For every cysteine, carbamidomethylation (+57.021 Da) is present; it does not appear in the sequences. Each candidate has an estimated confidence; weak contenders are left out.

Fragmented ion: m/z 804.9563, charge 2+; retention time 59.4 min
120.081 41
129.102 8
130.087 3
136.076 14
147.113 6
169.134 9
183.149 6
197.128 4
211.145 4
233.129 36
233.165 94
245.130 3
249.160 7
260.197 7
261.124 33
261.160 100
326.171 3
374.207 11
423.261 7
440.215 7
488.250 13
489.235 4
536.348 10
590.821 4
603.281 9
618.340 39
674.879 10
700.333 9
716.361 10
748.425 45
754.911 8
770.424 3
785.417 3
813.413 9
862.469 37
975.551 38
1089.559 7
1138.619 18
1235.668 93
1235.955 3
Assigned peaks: 147.113 is y1+ +K, 260.197 is y2+ +L, 423.261 is y3+ +Y, 536.348 is y4+ +L, 748.425 is y6+ +PD, 862.469 is y7+ +N, 975.551 is y8+ +I, 1138.619 is y9+ +Y, 1235.668 is y10+ +P, 618.340 is y10++, 674.879 is y11++ +L, 261.160 is b2+ +FL, 129.102 is y1-H2O+, 130.087 is y1-NH3+, 233.165 is a2+, 183.149 is int. LP-CO, 211.145 is int. LP, 233.129 is int. PY-CO, 261.124 is int. PY, 326.171 is int. PDL, 374.207 is int. LPY, 440.215 is int. INPD, 488.250 is int. PYIN, 489.235 is int. PDLY, 700.333 is int. PYINPD, 120.081 is imm F, 136.076 is imm Y
Shortlist: {"FLLPYINPDLYLK": "very high, 99%"}
Modified residues: none
Theoretical neutral mass: 1607.8963 Da
Error: +1.1 ppm
Protein match: Substance-P receptor (TACR1, P25103)
Protein positions: 268-280
Stretches of unproven order: F1-L2, P8-D9

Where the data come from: Sample source (organism): Homo sapiens. Precursor fragmentation: HCD.